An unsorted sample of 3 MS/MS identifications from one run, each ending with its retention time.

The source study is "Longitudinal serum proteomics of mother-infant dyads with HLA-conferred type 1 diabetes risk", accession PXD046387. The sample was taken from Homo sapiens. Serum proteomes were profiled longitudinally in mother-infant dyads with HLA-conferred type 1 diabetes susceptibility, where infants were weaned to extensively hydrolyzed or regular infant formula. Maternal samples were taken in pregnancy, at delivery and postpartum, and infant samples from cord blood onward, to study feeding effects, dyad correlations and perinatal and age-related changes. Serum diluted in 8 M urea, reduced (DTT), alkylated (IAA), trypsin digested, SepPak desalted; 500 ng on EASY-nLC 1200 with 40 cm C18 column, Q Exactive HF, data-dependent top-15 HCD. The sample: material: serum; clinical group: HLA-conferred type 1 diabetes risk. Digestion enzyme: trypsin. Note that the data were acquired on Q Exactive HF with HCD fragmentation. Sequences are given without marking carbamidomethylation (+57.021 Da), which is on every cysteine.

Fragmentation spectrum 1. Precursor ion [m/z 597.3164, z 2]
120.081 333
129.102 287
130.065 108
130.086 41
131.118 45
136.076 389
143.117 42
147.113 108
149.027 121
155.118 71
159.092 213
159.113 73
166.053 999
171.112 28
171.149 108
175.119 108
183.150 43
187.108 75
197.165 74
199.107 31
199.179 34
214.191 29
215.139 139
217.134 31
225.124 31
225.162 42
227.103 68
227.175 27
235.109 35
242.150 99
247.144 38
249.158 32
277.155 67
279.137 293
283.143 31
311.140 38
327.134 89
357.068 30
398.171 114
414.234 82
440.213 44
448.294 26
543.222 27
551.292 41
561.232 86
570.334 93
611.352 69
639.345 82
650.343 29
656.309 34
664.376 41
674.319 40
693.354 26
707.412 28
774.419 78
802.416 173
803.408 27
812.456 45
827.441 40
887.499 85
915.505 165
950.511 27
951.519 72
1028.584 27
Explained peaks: 166.05 y1 | 279.14 y2 | 639.35 b5 | 802.42 b6 | 915.51 b7 | 1028.58 b8 | 215.14 y2-CH4SO | 225.16 b2-NH3 | 214.19 a2 | 611.35 a5 | 774.42 a6 | 887.50 a7 | 199.18 LI-CO internal | 227.18 LI internal | 235.11 SF internal | 249.16 YL-CO internal | 277.16 YL internal | 283.14 FY-CO internal | 311.14 FY internal | 327.13 YY internal | 398.17 SFY internal | 561.23 SFYY internal | 120.08 F immonium | 136.08 Y immonium
Match: KLSFYYLIM[Oxidation] [0.95]
Retention time: 33.9 min

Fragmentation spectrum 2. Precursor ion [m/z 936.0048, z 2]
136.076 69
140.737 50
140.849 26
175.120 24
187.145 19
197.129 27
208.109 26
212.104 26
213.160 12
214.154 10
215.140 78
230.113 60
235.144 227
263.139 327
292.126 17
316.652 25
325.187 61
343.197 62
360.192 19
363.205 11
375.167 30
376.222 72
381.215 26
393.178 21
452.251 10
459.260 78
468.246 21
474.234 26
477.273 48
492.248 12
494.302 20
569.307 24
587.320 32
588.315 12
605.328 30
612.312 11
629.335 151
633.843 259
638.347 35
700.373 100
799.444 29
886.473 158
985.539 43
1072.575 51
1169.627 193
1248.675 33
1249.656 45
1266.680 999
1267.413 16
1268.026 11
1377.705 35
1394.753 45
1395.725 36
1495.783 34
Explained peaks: 175.12 y1 | 629.34 y6 | 700.37 y7 | 1169.63 y12 | 1266.68 y13 | 633.84 y13^2 | 1394.75 y14 | 1495.78 y15 | 263.14 b2 | 376.22 b3 | 477.27 b4 | 605.33 b5 | 799.44 b7 | 886.47 b8 | 985.54 b9 | 1072.58 b10 | 612.31 y6-NH3 | 1248.68 y13-H2O | 1249.66 y13-NH3 | 1377.71 y14-NH3 | 459.26 b4-H2O | 587.32 b5-H2O | 235.14 a2 | 187.15 LT-CO internal | 197.13 LT-H2O internal | 212.10 TQ-H2O internal | 213.16 VL internal | 215.14 LT internal | 230.11 TQ internal | 325.19 VAPG internal | 343.20 LTQ internal | 381.22 PPSV internal | 468.25 PPSVS internal | 136.08 Y immonium
Match: YVLTQPPSVSVAPGQTAR [0.99]
Retention time: 27.8 min

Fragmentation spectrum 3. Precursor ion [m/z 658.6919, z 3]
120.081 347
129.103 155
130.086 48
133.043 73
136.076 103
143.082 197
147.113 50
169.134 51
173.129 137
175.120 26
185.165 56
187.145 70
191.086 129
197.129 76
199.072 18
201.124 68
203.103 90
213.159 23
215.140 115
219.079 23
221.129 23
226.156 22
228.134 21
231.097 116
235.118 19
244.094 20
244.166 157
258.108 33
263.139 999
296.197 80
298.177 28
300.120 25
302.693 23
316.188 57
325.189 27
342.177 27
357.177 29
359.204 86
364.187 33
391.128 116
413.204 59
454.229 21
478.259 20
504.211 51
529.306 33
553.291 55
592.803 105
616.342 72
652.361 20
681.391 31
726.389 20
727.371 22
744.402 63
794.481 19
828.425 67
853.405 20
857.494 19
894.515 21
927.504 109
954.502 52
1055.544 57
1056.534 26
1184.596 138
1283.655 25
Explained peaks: 263.14 y2 | 364.19 y3 | 231.10 b2 | 391.13 b3 | 504.21 b4 | 828.43 b7 | 927.50 b8 | 1055.54 b9 | 1184.60 b10 | 592.80 b10^2 | 1283.66 b11 | 203.10 a2 | 169.13 PV-CO internal | 185.17 VL-CO internal | 187.15 LT-CO internal | 197.13 PV internal | 213.16 VL internal | 215.14 LT internal | 226.16 KP internal | 228.13 VQ internal | 258.11 QE internal | 296.20 PVV internal | 298.18 TIT-H2O internal | 316.19 TIT internal | 357.18 VQE internal | 652.36 PVVQEV internal | 120.08 F immonium | 133.04 C(cam) immonium
Match: TECIKPVVQEVLTITPF [0.99]
Retention time: 38.5 min